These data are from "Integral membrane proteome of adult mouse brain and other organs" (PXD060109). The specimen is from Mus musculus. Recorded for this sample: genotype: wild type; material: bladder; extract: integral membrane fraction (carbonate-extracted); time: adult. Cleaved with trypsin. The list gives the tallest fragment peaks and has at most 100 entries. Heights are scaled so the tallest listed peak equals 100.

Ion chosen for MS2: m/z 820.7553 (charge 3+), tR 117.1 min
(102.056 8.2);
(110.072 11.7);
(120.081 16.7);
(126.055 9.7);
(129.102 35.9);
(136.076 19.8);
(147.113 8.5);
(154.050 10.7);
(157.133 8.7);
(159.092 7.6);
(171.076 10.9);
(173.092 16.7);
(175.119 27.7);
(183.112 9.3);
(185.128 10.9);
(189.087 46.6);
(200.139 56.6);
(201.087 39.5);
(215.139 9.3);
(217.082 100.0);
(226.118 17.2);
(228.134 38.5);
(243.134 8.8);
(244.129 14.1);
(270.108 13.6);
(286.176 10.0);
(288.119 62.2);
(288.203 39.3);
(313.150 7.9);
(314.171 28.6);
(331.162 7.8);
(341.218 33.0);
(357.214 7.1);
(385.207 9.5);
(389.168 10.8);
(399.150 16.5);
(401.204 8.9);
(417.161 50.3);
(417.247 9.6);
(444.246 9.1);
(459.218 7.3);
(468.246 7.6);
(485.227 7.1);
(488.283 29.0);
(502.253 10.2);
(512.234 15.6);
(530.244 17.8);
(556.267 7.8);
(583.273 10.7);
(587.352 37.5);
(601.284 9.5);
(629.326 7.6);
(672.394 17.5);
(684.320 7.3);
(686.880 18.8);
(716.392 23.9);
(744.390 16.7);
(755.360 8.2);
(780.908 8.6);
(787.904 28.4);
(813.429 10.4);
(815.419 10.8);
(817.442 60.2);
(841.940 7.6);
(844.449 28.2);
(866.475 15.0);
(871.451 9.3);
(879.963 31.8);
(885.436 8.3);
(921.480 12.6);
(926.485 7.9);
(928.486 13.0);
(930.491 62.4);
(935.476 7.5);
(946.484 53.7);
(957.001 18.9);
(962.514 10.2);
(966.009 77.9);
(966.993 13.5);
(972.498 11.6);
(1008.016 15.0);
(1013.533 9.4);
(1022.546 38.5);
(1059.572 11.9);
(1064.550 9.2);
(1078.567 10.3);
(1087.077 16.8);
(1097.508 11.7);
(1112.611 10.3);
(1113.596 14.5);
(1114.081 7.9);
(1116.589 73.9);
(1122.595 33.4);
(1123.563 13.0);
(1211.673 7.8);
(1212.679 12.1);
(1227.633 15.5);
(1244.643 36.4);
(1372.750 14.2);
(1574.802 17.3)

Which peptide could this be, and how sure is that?
SEAELATALSDKQGLETEVAELR
Confidence: 99%
Could also be: none in contention

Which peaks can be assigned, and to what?
217.08  b(2)+
966.01  y(18)++
1116.59  y(10)+
930.49  y(17)++
288.12  b(3)+
817.44  y(7)+
946.48  y(8)+
417.16  b(4)+
189.09  a(2)+
201.09  internal EA
288.20  y(2)+
1022.55  y(19)++
587.35  y(5)+
1244.64  y(11)+
1122.60  y(21)++
879.96  y(16)++
488.28  y(4)+
314.17  internal AEL
787.90  y(14)++
844.45  y(15)++
175.12  y(1)+
716.39  y(6)+
957.00  y(18)-H2O++
686.88  y(12)++
530.24  b(5)+
1574.80  y(14)+
1087.08  y(20)++
744.39  y(13)++
173.09  internal AT
399.15  b(4)-H2O+
512.23  b(5)-H2O+
1227.63  y(11)-NH3+
1113.60  y(21)-H2O++
1372.75  y(12)+
244.13  internal DK
270.11  b(3)-H2O+
921.48  y(17)-H2O++
1059.57  y(9)+
185.13  internal LA
389.17  a(4)+
583.27  b(6)-H2O+
1078.57  y(20)-NH3++
502.25  a(5)+
286.18  internal LAT
417.25  y(3)+
601.28  b(6)+
385.21  internal AELA
1013.53  y(19)-H2O++
215.14  internal EL-CO
871.45  y(16)-NH3++
444.25  internal LSDK
401.20  internal GLET
243.13  internal EL
157.13  internal LA-CO
102.06  imm. E
755.36  b(8)-H2O+
313.15  internal SDK-H2O
1114.08  y(21)-NH3++
331.16  internal SDK
459.22  internal SDKQ
684.32  b(7)-H2O+
357.21  internal LATA

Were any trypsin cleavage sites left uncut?
Yes, 1: after K12.

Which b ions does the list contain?
b2, b3, b4, b5 and b6.

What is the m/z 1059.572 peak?
At m/z 1059.572: y(9)+, corresponding to the last 9 residues (LETEVAELR), charge 1+.

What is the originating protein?
Lamin-B2 (Lmnb2, P21619), residues 137 to 159.